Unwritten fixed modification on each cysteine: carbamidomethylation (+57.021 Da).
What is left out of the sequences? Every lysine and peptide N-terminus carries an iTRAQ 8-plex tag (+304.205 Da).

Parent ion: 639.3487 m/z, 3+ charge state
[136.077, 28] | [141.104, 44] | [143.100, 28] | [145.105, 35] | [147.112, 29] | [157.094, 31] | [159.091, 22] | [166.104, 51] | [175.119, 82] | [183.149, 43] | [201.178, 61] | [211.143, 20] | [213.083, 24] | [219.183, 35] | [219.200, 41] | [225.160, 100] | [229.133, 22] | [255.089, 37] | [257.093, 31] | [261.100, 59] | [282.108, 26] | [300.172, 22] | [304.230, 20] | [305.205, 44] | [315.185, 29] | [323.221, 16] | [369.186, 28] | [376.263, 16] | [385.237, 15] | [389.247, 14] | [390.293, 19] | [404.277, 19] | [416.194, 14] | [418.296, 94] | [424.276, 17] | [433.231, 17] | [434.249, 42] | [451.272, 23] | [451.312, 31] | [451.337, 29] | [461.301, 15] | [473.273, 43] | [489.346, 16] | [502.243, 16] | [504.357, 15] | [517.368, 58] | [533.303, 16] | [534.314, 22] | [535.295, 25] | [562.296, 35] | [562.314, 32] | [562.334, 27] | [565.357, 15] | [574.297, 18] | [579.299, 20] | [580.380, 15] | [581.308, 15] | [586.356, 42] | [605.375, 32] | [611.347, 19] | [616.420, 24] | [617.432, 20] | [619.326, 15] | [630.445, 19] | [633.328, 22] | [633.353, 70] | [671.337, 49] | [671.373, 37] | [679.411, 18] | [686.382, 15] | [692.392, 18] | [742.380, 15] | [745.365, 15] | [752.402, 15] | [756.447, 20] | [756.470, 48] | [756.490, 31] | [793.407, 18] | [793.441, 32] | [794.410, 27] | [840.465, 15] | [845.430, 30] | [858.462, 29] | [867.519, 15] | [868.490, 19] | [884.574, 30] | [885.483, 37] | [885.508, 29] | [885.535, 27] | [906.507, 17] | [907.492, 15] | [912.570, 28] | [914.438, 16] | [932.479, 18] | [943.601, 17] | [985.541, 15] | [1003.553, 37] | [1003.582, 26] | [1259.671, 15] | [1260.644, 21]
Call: EQAPDSVEGLLNALR
How sure: 99%
Calculated monoisotopic mass: 1915.0318 Da; Share of listed intensity explained: 16%; Backbone bonds with an ion: 9 of 14; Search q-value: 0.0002; From protein: CYRIA/CYRIB Rac1 binding domain-containing protein (CYRIA, A0ABI7XDC5)
Peak annotations: 175.119 y1; 633.353 b3; 756.470 y7; 434.249 b1; 586.356 y5; 562.314 b2; 845.430 b5; 885.508 y8; 534.314 a2; 868.490 y8-NH3; 932.479 b6; 914.438 b6-H2O; 867.519 y8-H2O

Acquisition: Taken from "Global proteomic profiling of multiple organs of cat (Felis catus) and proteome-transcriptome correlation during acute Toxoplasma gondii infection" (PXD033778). In terms of species, the sample is from Felis catus. Sample details: time: 7 days post-infection. Cleavage enzyme: trypsin. Which instrument? TripleTOF 5600.